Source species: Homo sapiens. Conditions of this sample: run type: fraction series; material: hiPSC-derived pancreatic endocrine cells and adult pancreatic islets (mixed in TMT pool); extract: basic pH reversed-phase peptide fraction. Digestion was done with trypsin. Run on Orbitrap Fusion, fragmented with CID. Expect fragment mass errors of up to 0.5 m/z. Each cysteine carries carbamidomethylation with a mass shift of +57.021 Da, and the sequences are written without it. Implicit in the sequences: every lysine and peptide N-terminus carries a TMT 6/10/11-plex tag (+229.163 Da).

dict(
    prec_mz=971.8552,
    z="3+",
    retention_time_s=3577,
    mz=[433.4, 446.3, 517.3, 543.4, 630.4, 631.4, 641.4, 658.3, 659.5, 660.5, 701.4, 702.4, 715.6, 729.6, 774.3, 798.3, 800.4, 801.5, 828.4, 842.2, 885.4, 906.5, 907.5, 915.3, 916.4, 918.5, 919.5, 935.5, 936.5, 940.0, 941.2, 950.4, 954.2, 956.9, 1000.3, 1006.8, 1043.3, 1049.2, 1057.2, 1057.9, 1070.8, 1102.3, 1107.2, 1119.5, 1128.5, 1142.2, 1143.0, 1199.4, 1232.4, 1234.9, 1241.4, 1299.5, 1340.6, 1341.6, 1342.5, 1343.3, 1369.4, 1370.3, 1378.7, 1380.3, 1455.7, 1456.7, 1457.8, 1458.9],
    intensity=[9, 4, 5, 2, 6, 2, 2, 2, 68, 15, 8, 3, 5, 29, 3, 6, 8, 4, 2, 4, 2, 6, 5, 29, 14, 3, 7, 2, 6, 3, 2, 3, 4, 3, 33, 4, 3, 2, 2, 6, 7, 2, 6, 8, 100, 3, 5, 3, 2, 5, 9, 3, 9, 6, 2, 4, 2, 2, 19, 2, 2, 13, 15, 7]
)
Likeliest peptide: SEALAVDGAGKPGAEEAQDPEGK (prob. 0.99)
Mods: only the fixed ones
Calculated mass: 2912.5336 Da
Share of listed intensity explained: 65%
Backbone bonds with an ion: 12 of 22
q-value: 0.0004
Species: Homo sapiens
Order not fixed by the main ion series: S1-E2, G8-K11, P12-E15, E16-A17, P20-E21, G22-K23
Explained peaks:
m/z 433.4: y2
m/z 446.3: b2
m/z 517.3: b3
m/z 630.4: b4
m/z 631.4: b4+i
m/z 659.5: y4
m/z 660.5: y4+i
m/z 701.4: b5
m/z 702.4: b5+i
m/z 729.6: b11²⁺
m/z 774.3: y5
m/z 800.4: b6
m/z 801.5: b6+i
m/z 906.5: b15²⁺
m/z 1000.3: y16²⁺
m/z 1006.8: b17²⁺
m/z 1107.2: y18²⁺
m/z 1119.5: b19-H2O²⁺ or b19-NH3²⁺
m/z 1128.5: b19²⁺
m/z 1241.4: b21²⁺
m/z 1456.7: y12
m/z 1457.8: b11
m/z 1458.9: b11+i